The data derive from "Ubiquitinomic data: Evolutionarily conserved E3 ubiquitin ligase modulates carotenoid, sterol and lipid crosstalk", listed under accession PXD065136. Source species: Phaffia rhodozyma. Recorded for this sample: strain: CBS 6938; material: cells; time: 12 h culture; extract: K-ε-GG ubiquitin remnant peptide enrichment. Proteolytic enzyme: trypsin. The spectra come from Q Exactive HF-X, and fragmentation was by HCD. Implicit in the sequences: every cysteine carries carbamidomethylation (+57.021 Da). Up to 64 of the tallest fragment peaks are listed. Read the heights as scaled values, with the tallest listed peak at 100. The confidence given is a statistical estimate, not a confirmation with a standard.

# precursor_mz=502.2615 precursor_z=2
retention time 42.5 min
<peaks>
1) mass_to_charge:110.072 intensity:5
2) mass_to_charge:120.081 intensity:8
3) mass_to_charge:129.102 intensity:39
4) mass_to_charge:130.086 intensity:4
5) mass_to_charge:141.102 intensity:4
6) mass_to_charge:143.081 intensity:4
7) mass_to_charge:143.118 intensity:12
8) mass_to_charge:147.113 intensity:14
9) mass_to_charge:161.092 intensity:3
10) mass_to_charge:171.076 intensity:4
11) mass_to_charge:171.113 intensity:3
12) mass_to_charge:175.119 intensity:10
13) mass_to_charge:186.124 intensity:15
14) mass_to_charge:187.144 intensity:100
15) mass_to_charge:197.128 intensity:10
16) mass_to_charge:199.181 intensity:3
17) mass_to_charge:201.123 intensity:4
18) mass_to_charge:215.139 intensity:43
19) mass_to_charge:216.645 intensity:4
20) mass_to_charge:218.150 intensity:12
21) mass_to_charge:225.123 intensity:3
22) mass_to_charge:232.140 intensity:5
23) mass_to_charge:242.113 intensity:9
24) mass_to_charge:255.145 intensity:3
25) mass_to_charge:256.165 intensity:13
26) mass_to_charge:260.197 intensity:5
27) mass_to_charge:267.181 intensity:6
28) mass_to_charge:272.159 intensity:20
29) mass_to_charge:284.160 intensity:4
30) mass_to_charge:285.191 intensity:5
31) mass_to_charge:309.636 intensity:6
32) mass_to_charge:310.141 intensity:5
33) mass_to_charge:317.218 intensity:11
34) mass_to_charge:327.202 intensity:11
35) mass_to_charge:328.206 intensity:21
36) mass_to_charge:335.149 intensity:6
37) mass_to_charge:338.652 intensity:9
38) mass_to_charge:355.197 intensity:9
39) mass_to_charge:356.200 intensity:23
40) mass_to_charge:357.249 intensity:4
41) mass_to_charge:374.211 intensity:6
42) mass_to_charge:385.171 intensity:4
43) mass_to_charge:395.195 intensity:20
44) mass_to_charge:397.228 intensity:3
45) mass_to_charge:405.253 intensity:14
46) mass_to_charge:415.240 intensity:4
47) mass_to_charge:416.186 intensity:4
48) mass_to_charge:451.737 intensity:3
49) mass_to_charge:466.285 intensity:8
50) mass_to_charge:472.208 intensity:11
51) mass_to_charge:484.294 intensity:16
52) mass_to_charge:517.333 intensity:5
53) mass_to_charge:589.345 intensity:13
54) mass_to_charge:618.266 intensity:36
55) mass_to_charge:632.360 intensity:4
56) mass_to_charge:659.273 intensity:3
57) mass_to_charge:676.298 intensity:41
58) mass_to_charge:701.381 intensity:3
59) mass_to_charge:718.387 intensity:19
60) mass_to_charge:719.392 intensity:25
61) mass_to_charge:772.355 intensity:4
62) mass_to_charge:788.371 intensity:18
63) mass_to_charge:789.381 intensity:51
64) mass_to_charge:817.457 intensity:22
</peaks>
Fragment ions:
mz,ion
175.119,y1 +R
335.149,y2 +C
472.208,y3 +H
310.141,y4(2+) +F
676.298,y5 +G
338.652,y5(2+)
789.381,y6 +L
395.195,y6(2+)
451.737,y7(2+) +L
215.139,b2 +TL
659.273,y5-17
772.355,y6-17
197.128,b2-18
187.144,a2
143.118,internal LG-28
171.113,internal LG
110.072,H immonium
120.081,F immonium
Interpretation: TLLGFHCR, probability 0.99
From protein: Chromatin-remodeling ATPase INO80 (A0A0F7SHE9); Taxon: Phaffia rhodozyma